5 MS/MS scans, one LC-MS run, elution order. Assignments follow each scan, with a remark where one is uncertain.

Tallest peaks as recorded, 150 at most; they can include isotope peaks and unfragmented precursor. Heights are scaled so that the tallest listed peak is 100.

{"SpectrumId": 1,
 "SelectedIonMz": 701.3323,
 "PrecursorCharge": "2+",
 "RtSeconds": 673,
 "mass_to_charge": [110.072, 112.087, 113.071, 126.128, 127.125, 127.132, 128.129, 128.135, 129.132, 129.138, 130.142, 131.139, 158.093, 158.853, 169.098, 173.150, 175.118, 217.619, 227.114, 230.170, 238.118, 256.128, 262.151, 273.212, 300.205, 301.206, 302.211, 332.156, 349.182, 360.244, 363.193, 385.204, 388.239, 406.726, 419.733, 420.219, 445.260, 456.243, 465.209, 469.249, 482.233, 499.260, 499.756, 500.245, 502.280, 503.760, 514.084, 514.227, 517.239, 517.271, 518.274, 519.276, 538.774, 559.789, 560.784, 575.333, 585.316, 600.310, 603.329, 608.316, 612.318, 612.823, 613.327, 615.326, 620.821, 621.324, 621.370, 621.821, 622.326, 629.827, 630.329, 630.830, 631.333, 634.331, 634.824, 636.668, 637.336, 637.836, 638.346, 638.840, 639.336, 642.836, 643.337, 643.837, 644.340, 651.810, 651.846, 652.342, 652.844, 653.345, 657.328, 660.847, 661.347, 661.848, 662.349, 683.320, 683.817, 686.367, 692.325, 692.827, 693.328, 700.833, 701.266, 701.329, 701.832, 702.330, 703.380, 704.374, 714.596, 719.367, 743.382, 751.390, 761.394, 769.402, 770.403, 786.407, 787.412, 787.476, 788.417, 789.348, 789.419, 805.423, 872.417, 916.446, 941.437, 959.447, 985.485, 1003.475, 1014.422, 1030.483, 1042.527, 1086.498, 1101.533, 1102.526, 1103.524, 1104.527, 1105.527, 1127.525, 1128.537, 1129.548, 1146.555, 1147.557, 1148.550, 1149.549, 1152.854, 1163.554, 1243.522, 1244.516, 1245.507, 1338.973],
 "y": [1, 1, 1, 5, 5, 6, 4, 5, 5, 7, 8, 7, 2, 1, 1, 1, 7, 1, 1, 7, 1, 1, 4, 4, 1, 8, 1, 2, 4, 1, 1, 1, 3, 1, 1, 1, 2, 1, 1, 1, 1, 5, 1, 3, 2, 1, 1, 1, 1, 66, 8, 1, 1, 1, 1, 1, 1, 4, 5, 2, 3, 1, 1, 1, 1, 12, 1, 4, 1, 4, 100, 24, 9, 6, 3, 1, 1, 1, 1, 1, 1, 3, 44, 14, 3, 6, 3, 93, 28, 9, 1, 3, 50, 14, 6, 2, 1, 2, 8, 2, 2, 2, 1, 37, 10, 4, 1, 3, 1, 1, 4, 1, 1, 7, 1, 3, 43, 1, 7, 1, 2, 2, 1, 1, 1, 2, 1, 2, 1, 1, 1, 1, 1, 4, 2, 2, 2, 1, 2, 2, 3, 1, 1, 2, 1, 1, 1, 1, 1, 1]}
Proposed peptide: (+229.16)-ASGGTTT(+79.97)PASSR (very high, 99%)
Error: +0.0 ppm | Neutral mass: 1400.650 Da | Peptide ends: one end was not made by the enzyme
Labelled peaks: 652.34 is precursor-H3PO4 2+; 517.27 is y5; 787.41 is b7-H3PO4; 701.33 is precursor 2+; 652.84 is precursor-H3PO4 2+ isotope; 701.83 is precursor 2+ isotope; 653.35 is precursor-H3PO4 2+ 2nd isotope; 518.27 is y5 isotope; 301.21 is b1; 692.33 is precursor-H2O 2+; 130.14 is tag reporter; 230.17 is whole tag; 131.14 is tag reporter; 129.14 is tag reporter; 175.12 is y1; 788.42 is b7-H3PO4 isotope; 127.13 is tag reporter; 127.13 is tag reporter; 128.14 is tag reporter; 603.33 is b5; 126.13 is tag reporter; 499.26 is y5-H2O; 129.13 is tag reporter; 273.21 is a1; 702.33 is precursor 2+ 2nd isotope; 349.18 is y3; 600.31 is y6-H3PO4; 128.13 is tag reporter; 262.15 is y2; 704.37 is b6; 388.24 is b2; 500.25 is y5-NH3; 332.16 is y3-NH3; 1003.48 is y11-H3PO4; 502.28 is b4; 692.83 is precursor-H2O 2+ isotope; 158.09 is y1-NH3; 693.33 is precursor-H2O 2+ 2nd isotope; 445.26 is b3; 789.42 is b7-H3PO4 2nd isotope; 686.37 is b6-H2O; 112.09 is immonium R-NH3; 519.28 is y5 2nd isotope; 169.10 is int PA; 575.33 is a5; 360.24 is a2; 916.45 is y10-H3PO4; 1014.42 is y10; 585.32 is b5-H2O; 420.22 is y4; 256.13 is int PAS; 1042.53 is b10-H3PO4; 302.21 is b1 isotope; 238.12 is int PAS-H2O

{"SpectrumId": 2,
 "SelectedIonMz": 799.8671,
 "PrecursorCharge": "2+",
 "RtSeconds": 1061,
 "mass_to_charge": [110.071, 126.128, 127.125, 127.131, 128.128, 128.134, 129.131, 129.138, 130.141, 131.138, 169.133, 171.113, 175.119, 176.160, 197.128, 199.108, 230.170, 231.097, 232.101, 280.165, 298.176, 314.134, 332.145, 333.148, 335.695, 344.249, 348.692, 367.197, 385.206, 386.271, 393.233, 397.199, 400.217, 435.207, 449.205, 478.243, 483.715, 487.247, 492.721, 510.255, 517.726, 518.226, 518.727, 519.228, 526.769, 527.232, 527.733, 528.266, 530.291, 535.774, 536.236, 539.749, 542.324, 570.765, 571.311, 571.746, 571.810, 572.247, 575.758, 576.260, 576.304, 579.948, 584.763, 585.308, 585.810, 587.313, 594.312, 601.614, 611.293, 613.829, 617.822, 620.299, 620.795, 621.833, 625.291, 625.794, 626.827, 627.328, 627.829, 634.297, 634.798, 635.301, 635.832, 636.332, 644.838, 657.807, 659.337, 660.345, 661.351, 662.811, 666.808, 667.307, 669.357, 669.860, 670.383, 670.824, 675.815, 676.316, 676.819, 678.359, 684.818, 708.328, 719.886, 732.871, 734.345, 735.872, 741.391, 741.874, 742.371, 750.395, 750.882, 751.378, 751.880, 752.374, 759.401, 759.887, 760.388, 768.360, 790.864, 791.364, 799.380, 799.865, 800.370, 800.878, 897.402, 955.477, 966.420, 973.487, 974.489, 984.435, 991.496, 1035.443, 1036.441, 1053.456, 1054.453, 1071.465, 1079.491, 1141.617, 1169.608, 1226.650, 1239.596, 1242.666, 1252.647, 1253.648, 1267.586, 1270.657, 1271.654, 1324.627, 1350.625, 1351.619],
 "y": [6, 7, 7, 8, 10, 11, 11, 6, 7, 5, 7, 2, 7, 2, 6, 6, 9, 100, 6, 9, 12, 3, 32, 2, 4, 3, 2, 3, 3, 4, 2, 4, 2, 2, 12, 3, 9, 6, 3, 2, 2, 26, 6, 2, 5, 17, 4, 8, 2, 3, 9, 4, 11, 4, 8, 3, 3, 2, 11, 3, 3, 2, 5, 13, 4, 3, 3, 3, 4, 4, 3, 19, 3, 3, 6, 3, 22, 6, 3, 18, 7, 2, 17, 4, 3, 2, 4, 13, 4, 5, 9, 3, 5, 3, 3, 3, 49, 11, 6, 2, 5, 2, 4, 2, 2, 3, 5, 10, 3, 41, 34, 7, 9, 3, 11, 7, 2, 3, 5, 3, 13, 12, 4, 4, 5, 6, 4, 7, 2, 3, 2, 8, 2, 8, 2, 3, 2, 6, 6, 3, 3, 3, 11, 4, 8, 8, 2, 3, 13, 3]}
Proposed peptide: (+229.16)-RSS(+79.97)QESSPVTPD (low, 55%); alternatively (+229.16)-RS(+79.97)SQESSPVTPD (low, 45%)
Neutral mass: 1597.720 Da
Labelled peaks, assuming the first: 231.10 is y2; 675.82 is b10-H2O 2+; 750.88 is precursor-H3PO4 2+; 332.15 is y3; 634.30 is b9 2+; 527.23 is b7-H2O 2+; 635.83 is b10-H3PO4 2+; 585.31 is b9-H3PO4 2+; 1350.63 is b10-H2O; 799.87 is precursor 2+; 298.18 is int PVT; 128.13 is tag reporter; 676.32 is b10-H2O 2+ isotope; 542.32 is b3-H3PO4; 129.13 is tag reporter; 575.76 is b8-H2O 2+; 128.13 is tag reporter; 230.17 is whole tag; 751.88 is precursor-H3PO4 2+ 2nd isotope; 280.17 is int PVT-H2O; 483.72 is b6-H2O 2+; 536.24 is b7 2+; 528.27 is y5; 1053.46 is b7-H2O; 127.13 is tag reporter; 1270.66 is b10-H3PO4; 1267.59 is b9; 634.80 is b9 2+ isotope; 973.49 is b7-H3PO4; 127.13 is tag reporter; 126.13 is tag reporter; 130.14 is tag reporter; 169.13 is int PV-CO; 751.38 is precursor-H3PO4 2+ isotope; 129.14 is tag reporter; 1169.61 is b9-H3PO4; 676.82 is b10-H2O 2+ 2nd isotope; 197.13 is int PV; 199.11 is int TP; 625.29 is b9-H2O 2+; 487.25 is b7-H3PO4 2+; 232.10 is y2 isotope; 684.82 is b10 2+; 131.14 is tag reporter; 897.40 is b5; 584.76 is b8 2+; 790.86 is precursor-H2O 2+; 386.27 is b1; 636.33 is b10-H3PO4 2+ isotope; 800.88 is precursor 2+ 2nd isotope; 585.81 is b9-H3PO4 2+ isotope; 966.42 is b6-H2O; 800.37 is precursor 2+ isotope; 527.73 is b7-H2O 2+ isotope; 1071.47 is b7; 1239.60 is a9; 670.38 is b4-H3PO4; 492.72 is b6 2+; 576.26 is b8-H2O 2+ isotope; 314.13 is y3-H2O; 791.36 is precursor-H2O 2+ isotope; 1351.62 is b10-H2O isotope; 535.77 is b8-H3PO4 2+; 984.44 is b6; 385.21 is int SPVT; 768.36 is b4; 625.79 is b9-H2O 2+ isotope; 635.30 is b9 2+ 2nd isotope; 1054.45 is b7-H2O isotope; 333.15 is y3 isotope; 510.26 is y5-H2O; 974.49 is b7-H3PO4 isotope; 1271.65 is b10-H3PO4 isotope; 171.11 is int TP-CO

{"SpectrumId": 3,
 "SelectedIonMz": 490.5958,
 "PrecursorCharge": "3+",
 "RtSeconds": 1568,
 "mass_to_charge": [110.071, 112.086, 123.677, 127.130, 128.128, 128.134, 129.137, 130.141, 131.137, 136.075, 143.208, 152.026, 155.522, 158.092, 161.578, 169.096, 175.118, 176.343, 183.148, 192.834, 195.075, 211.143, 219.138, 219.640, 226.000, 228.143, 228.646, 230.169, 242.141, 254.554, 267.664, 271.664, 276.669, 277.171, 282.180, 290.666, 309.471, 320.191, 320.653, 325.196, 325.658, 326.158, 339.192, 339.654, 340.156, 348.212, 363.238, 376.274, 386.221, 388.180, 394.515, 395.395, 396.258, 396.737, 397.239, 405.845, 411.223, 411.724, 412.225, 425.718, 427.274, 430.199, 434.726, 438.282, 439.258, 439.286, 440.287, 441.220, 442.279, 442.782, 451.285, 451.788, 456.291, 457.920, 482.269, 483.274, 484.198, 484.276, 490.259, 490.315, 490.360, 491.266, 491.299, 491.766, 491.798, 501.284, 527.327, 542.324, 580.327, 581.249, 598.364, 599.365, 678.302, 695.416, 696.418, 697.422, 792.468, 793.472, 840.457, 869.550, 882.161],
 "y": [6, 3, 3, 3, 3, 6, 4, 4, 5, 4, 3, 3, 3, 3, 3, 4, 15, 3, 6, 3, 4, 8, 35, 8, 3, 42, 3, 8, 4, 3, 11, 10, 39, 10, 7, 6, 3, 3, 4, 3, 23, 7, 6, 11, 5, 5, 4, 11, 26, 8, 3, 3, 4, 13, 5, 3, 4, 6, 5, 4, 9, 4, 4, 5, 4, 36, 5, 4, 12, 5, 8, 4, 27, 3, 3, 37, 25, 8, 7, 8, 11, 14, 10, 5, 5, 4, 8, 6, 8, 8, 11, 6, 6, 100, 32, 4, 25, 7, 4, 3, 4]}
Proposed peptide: (+229.16)-SS(+79.97)PPPPAAPLAR (moderate, 80%); alternatively (+229.16)-S(+79.97)SPPPPAAPLAR (very low, 20%)
Neutral mass: 1468.766 Da
Labelled peaks, assuming the first: 695.42 is y7; 228.14 is y2-H2O; 483.27 is b3-H3PO4; 696.42 is y7 isotope; 456.29 is y4; 386.22 is b2-H3PO4; 792.47 is y8; 484.20 is b2; 175.12 is y1; 396.74 is y8 2+; 598.36 is y6; 484.28 is b3-H3PO4 isotope; 211.14 is int PL; 581.25 is b3; 527.33 is y5; 230.17 is whole tag; 580.33 is b4-H3PO4; 793.47 is y8 isotope; 282.18 is int APL; 183.15 is int PL-CO; 678.30 is b4; 599.37 is y6 isotope; 128.13 is tag reporter; 348.21 is y7 2+; 397.24 is y8 2+ isotope; 131.14 is tag reporter; 438.28 is y4-H2O; 697.42 is y7 2nd isotope; 130.14 is tag reporter; 129.14 is tag reporter; 169.10 is int PA; 112.09 is immonium R-NH3; 158.09 is y1-NH3; 128.13 is tag reporter; 127.13 is tag reporter

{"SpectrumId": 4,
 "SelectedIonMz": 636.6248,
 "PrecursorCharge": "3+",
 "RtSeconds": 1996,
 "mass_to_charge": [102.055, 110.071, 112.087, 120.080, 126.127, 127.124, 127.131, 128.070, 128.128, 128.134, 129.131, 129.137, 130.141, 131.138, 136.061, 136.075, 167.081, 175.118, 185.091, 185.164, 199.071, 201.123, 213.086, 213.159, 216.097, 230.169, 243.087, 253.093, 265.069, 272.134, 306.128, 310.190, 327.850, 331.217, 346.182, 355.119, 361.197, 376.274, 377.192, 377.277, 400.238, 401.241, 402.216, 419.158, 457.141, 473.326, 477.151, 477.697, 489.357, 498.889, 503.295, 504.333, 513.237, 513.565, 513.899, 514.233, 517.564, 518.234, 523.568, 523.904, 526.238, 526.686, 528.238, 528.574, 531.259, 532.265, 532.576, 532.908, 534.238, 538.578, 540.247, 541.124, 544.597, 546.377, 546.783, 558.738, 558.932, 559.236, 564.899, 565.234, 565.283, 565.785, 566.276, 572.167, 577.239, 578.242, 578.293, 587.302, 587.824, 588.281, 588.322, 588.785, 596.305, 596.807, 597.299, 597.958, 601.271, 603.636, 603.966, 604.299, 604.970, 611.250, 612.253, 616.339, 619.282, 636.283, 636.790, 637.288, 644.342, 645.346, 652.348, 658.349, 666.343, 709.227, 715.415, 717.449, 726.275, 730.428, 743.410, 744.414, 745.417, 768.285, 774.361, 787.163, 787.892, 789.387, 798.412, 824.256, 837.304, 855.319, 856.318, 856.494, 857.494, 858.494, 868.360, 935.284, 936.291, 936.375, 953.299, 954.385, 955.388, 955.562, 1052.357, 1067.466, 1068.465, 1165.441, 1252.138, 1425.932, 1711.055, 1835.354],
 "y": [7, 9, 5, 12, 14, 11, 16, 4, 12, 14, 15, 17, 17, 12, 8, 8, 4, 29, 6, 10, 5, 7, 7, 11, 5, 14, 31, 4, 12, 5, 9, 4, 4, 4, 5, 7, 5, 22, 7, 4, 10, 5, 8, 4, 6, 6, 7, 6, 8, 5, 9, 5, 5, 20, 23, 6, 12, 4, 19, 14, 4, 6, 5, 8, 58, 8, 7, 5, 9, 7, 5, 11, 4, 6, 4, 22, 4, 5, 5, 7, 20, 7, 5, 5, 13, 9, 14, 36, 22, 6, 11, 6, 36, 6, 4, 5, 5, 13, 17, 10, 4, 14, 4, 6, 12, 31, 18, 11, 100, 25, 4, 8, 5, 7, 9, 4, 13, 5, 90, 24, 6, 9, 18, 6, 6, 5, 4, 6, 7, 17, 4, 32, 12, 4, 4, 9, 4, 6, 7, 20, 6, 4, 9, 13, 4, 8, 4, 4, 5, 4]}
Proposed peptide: (+229.16)-GDELVLVEDHDRDS(+79.97) (very high, 99%)
Error: +0.7 ppm | Neutral mass: 1906.853 Da | Peptide ends: one end was not made by the enzyme
Labelled peaks: 644.34 is b4; 743.41 is b5; 531.26 is b3; 856.49 is b6; 645.35 is b4 isotope; 744.41 is b5 isotope; 954.39 is y8-H3PO4; 130.14 is tag reporter; 603.97 is precursor-H3PO4 3+; 855.32 is y7-H3PO4; 129.14 is tag reporter; 127.13 is tag reporter; 129.13 is tag reporter; 611.25 is y5-H3PO4; 230.17 is whole tag; 126.13 is tag reporter; 128.13 is tag reporter; 726.28 is y6-H3PO4; 1067.47 is y9-H3PO4; 128.13 is tag reporter; 131.14 is tag reporter; 857.49 is b6 isotope; 127.12 is tag reporter; 213.16 is int LV; 604.30 is precursor-H3PO4 3+ isotope; 185.16 is int LV-CO; 1052.36 is y8; 306.13 is y5-H3PO4 2+; 715.42 is a5; 935.28 is y7-H2O; 534.24 is y9-H3PO4 2+; 110.07 is immonium H; 532.27 is b3 isotope; 402.22 is b2; 1165.44 is y9; 709.23 is y5; 953.30 is y7; 477.15 is y7 2+; 102.06 is immonium E; 355.12 is y5 2+; 477.70 is y8-H3PO4 2+; 526.69 is y8 2+; 955.39 is y8-H3PO4 isotope; 745.42 is b5 2nd isotope; 824.26 is y6; 457.14 is y3; 112.09 is immonium R-NH3; 572.17 is y4; 272.13 is int DR; 1068.47 is y9-H3PO4 isotope; 936.29 is y7-H2O isotope; 612.25 is y5-H3PO4 isotope; 955.56 is b7; 858.49 is b6 2nd isotope; 856.32 is y7-H3PO4 isotope; 253.09 is int DH

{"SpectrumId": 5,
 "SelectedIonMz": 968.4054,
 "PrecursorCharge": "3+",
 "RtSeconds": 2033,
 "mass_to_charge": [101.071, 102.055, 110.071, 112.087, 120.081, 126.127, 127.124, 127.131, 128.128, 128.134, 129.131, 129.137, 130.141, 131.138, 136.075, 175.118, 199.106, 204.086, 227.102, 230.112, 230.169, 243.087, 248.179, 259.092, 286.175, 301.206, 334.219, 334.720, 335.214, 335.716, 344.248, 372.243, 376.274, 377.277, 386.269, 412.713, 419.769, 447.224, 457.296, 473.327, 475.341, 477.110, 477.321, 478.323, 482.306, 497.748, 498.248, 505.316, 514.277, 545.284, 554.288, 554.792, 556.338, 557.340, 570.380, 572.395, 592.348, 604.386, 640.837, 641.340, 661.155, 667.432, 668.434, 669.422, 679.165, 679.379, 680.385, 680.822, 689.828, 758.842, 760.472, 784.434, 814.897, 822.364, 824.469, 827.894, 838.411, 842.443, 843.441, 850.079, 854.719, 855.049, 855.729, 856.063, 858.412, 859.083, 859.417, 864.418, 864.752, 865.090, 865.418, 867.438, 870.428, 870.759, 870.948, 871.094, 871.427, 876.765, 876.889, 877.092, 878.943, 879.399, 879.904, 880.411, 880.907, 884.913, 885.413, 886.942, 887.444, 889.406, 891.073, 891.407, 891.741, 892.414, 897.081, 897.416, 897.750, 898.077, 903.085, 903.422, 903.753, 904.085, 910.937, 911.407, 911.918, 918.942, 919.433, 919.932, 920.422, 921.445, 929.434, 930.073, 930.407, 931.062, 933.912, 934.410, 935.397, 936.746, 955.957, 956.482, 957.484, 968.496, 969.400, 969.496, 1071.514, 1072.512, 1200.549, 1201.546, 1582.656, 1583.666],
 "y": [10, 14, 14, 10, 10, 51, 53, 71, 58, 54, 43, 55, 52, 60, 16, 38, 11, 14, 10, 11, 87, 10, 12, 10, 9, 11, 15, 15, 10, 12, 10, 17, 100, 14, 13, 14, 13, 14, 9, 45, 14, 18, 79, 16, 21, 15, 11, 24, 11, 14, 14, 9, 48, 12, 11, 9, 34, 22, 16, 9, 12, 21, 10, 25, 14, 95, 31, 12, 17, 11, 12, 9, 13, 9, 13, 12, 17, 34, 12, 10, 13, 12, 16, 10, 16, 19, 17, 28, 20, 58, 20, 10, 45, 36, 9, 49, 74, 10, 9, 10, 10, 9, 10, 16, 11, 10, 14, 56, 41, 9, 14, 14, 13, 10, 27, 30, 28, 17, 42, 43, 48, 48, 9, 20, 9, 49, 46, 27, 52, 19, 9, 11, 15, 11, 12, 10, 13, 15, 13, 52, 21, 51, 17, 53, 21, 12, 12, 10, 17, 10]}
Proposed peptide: (+229.16)-RS(+79.97)TLGS(+79.97)TLSS(+79.97)DEEDNYSDTK(+229.16) (very low, 30%); alternatively (+229.16)-RS(+79.97)TLGS(+79.97)TLS(+79.97)SDEEDNYSDTK(+229.16) (very low, 30%); alternatively (+229.16)-RST(+79.97)LGS(+79.97)TLSS(+79.97)DEEDNYSDTK(+229.16) (very low, 15%); alternatively (+229.16)-RST(+79.97)LGS(+79.97)TLS(+79.97)SDEEDNYSDTK(+229.16) (very low, 15%)
Neutral mass: 2902.194 Da
Labelled peaks, assuming the first: 376.27 is y1; 679.38 is y4; 230.17 is whole tag; 477.32 is y2; 127.13 is tag reporter; 131.14 is tag reporter; 128.13 is tag reporter; 129.14 is tag reporter; 128.13 is tag reporter; 127.12 is tag reporter; 130.14 is tag reporter; 956.48 is y6; 126.13 is tag reporter; 556.34 is b3-H3PO4; 129.13 is tag reporter; 842.44 is y5; 592.35 is y3; 680.39 is y4 isotope; 669.42 is b4-H3PO4; 1071.51 is y7; 957.48 is y6 isotope; 136.08 is immonium Y; 478.32 is y2 isotope; 497.75 is b7-H3PO4 2+; 377.28 is y1 isotope; 554.29 is b8-H3PO4 2+; 412.71 is b5 2+; 102.06 is immonium E; 447.22 is b6-H3PO4 2+; 386.27 is b1; 1200.55 is y8; 843.44 is y5 isotope; 1072.51 is y7 isotope; 557.34 is b3-H3PO4 isotope; 498.25 is b7-H3PO4 2+ isotope; 335.21 is b4-H3PO4 2+; 1201.55 is y8 isotope; 112.09 is immonium R-NH3; 554.79 is b8-H3PO4 2+ isotope

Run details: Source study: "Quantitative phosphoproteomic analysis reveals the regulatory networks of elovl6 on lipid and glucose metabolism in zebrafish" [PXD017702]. Biological source: Danio rerio. Liver lysis in 8 M urea, trypsin digestion, TMT labelling and pooling, high-pH reverse-phase fractionation into 6 fractions, IMAC phosphopeptide enrichment; nanoLC (EASY-nLC 1000) Q Exactive Plus DDA, HCD. Protein digestion was performed with trypsin. For these measurements the instrument was Q Exactive Plus and fragmentation was done by HCD.